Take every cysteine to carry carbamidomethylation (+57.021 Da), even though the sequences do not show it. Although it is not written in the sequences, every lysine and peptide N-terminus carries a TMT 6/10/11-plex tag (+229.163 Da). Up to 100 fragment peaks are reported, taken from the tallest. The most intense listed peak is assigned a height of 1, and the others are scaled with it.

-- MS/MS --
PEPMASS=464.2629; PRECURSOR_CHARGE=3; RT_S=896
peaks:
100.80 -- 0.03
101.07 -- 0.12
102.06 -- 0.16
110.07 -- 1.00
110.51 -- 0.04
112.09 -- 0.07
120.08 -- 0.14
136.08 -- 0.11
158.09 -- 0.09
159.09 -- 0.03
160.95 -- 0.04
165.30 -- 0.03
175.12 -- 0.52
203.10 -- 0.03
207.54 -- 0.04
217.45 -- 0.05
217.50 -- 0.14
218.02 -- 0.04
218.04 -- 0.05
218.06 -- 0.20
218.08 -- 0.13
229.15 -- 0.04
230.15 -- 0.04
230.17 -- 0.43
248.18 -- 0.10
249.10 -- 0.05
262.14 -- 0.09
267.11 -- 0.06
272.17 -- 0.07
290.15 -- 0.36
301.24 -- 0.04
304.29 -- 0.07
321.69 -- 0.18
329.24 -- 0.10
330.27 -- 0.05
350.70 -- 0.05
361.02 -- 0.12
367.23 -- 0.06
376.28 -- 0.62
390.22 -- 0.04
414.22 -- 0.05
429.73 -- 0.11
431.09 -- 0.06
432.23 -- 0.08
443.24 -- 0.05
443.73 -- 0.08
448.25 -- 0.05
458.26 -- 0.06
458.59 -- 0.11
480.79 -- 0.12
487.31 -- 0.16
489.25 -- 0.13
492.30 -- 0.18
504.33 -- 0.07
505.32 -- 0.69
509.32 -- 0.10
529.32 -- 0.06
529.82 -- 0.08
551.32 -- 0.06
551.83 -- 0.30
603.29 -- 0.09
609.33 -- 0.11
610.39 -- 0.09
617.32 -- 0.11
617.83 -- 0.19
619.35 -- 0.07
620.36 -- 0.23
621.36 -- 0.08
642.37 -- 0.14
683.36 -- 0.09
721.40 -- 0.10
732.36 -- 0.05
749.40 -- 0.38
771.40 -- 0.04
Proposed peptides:
1) VYQEHEK, secure, 98%
Mods: only the fixed ones; Precursor error: +0.8 ppm; Intensity explained: 49%; From protein: COP1, E3 ubiquitin ligase (Cop1, A0A096UWG1); Position in protein: 510-516; Organism: Rattus norvegicus; Order taken from the database: none
Matched peaks: 101.07 (Imm-Q) | 102.06 (Imm-E) | 110.07 (Imm-H) | 136.08 (Imm-Y) | 230.17 (cleaved tag) | 249.10 (internal EH-H2O) | 267.11 (internal EH) | 301.24 (a1) | 321.69 (y3++) | 329.24 (b1) | 376.28 (y1) | 443.73 (b5++) | 458.26 (parent-H2O+++) | 458.59 (parent-NH3+++) | 487.31 (y2-H2O) | 492.30 (b2) | 505.32 (y2) | 620.36 (b3) | 642.37 (y3) | 749.40 (b4)

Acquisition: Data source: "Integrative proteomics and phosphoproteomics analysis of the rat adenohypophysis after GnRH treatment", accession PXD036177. Sample origin: Rattus norvegicus. The sample: material: adenohypophysis; multiplexed conditions: negative control and GnRH (gonadorelin) treated. For digestion, trypsin was used. Instrument: Q Exactive HF, HCD.